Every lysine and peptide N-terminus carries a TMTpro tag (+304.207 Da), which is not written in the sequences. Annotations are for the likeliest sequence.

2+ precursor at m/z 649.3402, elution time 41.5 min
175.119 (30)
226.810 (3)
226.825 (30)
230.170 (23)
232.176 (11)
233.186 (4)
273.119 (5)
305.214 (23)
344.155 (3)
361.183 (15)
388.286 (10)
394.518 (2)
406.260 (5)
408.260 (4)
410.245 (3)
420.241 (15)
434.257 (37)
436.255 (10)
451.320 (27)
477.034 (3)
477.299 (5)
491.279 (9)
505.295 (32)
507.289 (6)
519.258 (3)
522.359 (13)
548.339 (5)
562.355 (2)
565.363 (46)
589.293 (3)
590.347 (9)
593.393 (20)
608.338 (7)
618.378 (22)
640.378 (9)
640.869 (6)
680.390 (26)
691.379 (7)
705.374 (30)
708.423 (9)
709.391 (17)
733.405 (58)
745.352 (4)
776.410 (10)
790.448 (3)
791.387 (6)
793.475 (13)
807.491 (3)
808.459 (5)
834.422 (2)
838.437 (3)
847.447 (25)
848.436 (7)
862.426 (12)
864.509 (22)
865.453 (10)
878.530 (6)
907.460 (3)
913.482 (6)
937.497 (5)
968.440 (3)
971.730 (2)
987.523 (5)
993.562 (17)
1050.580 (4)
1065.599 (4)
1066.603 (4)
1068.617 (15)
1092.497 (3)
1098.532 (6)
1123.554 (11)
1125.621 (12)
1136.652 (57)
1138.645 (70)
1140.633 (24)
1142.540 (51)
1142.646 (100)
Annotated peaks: y1 175.119; y2-NH3 273.119; cleaved tag 305.214; y3-NH3 344.155; y3 361.183; a1 408.260; b1 436.255; b2 507.289; y5 589.293; b3 608.338; b4-H2O 691.379; b4 709.391; b5-H2O 790.448; y7 791.387; b5 808.459; y8 862.426; b6 937.497; b8 1123.554
Peptide call: MATTVEADR
Estimated confidence: 90%
Could also be: n/a
Modified residues: only the fixed ones | Chemical formula: C47[13C]7H93N13[15N]2O19S | Calculated monoisotopic mass: 1296.6668 Da | Precursor error: -0.8 ppm | Bonds covered: 7 of 8 | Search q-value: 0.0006

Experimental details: Cleavage enzyme: trypsin. Instrument = Orbitrap Fusion Lumos.